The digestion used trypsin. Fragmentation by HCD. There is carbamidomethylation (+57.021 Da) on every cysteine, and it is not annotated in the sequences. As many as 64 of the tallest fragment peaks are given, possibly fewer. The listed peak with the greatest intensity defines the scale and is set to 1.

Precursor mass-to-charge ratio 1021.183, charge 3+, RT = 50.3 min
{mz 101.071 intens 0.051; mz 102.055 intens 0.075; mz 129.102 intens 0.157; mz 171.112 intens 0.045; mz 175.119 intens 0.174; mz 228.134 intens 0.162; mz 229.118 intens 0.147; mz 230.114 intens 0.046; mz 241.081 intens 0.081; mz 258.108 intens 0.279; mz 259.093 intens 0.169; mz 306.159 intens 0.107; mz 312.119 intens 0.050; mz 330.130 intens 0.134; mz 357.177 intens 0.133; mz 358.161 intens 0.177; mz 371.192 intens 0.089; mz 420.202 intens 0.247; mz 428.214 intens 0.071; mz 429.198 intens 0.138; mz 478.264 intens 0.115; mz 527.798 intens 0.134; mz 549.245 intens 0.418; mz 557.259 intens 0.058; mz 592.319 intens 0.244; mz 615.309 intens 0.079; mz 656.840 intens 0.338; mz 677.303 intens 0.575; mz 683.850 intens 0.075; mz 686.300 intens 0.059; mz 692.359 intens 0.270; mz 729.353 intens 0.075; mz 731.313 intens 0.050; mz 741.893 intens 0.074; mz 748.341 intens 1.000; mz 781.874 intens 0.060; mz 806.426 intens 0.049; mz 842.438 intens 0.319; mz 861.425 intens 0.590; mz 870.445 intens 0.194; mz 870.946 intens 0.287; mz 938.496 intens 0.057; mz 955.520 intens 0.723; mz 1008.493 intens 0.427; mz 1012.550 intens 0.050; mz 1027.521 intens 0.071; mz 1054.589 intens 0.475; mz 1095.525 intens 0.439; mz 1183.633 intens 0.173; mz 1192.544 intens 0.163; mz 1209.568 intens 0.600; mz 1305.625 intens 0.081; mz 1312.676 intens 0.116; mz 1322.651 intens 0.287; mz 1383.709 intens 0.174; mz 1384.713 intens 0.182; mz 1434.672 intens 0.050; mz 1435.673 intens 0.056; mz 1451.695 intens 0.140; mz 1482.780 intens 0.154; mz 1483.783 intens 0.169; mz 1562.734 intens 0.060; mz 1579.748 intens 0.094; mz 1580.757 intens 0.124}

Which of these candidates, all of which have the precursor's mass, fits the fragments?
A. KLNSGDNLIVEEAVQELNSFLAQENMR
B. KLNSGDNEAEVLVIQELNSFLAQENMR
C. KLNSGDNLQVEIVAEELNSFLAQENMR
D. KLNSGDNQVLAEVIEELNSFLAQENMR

A

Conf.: confident
Peak annotations:
175.119,y1
306.159,y2
420.202,y3
549.245,y4
677.303,y5
748.341,y6
861.425,y7
1008.493,y8
1095.525,y9
1209.568,y10
1322.651,y11
1451.695,y12
1579.748,y13
615.309,b6
729.353,b7
842.438,b8
955.520,b9
478.264,b9^2+
1054.589,b10
527.798,b10^2+
1183.633,b11
592.319,b11^2+
1312.676,b12
656.840,b12^2+
1383.709,b13
692.359,b13^2+
1482.780,b14
741.893,b14^2+
870.445,b16^2+
1027.521,b19^2+
731.313,y6-NH3
1192.544,y10-NH3
1305.625,y11-NH3
1434.672,y12-NH3
1562.734,y13-NH3
781.874,y13-NH3^2+
938.496,b9-NH3
683.850,b13-NH3^2+
171.112,int(AV)
228.134,int(LN)
229.118,int(VE)
230.114,int(QE-CO)
241.081,int(EE-H2O)
258.108,int(QE)
259.093,int(EE)
312.119,int(EEA-H2O)
330.130,int(EEA)
357.177,int(VQE)
358.161,int(VEE)
371.192,int(QEL)
428.214,int(EAVQ)
429.198,int(VEEA)
101.071,imm Q
102.055,imm E
870.946,b16^2+ isotope
1384.713,b13 isotope
1435.673,y12-NH3 isotope
1483.783,b14 isotope
1580.757,y13 isotope